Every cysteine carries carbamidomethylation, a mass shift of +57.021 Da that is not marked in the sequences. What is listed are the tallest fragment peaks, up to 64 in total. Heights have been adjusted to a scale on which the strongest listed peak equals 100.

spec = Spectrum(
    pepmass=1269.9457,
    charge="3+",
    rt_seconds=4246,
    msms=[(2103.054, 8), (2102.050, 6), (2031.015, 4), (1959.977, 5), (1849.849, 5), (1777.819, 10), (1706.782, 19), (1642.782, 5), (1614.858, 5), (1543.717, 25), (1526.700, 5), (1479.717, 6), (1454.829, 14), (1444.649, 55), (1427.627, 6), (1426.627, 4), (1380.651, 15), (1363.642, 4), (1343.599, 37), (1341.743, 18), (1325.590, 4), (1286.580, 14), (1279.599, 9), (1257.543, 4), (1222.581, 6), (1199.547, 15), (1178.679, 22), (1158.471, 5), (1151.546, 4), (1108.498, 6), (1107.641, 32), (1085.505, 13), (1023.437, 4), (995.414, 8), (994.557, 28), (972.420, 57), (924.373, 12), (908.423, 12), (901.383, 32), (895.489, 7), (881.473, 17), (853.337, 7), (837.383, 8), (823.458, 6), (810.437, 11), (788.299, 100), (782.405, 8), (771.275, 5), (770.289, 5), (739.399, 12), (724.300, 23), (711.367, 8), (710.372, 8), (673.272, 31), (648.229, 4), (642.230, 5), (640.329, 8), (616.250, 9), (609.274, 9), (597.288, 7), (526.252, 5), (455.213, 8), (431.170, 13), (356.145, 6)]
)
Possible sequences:
1. VGKPEEVAALIAYLCSEEAAYVTGSNIAIN(deam)GGQHM(ox)Q [0.99]
Molecular formula: C164H259N43O57S2 | Theoretical neutral mass: 3806.8131 Da | Share of listed intensity explained: 87% | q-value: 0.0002 | Stretches of unproven order: V1-E6, S16-E18, G32-Q33, H34-Q36
Fragment matches: y7 (788.299), y9 (972.420), y14 (1444.649), y13 (1343.599), b11 (1107.641), y8 (901.383), y6 (673.272), b10 (994.557), y15 (1543.717), y7-CH4SO (724.300), b12 (1178.679), y16 (1706.782), b13 (1341.743), b9 (881.473), y11 (1199.547), y14-CH4SO (1380.651), b14 (1454.829), y12 (1286.580), y3 (431.170), y10 (1085.505), b7 (739.399), y9-CH4SO (908.423), b8 (810.437), y17 (1777.819), y13-CH4SO (1279.599), y5 (616.250), y6-CH4SO (609.274), b6 (640.329), b20 13C (2103.054), y8-CH4SO (837.383), internal PEEV (455.213), internal PEEVAA (597.288), internal PEE (356.145), y14-NH3 (1427.627), y12-CH4SO (1222.581), y15-CH4SO (1479.717), b20 (2102.050), internal PEEVA (526.252), b15 (1614.858), y15-NH3 (1526.700), y16-CH4SO (1642.782), y7-NH3 (771.275), b18 (1959.977), b19 (2031.015), y13-H2O (1325.590), y14-H2O (1426.627)

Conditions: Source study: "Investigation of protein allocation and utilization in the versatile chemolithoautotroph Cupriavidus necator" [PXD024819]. The sample material stems from Cupriavidus necator H16. The sample: strain: H16 (DSM 428); genome: GCA_000009285.2; material: whole cells; setting: chemostat steady state; medium: minimal medium, ammonium limitation (fructose carbon source); dilution rate: 0.25 per hour. Cleavage enzyme: trypsin. The fragmentation method was HCD, and the measurements were made on Q Exactive HF.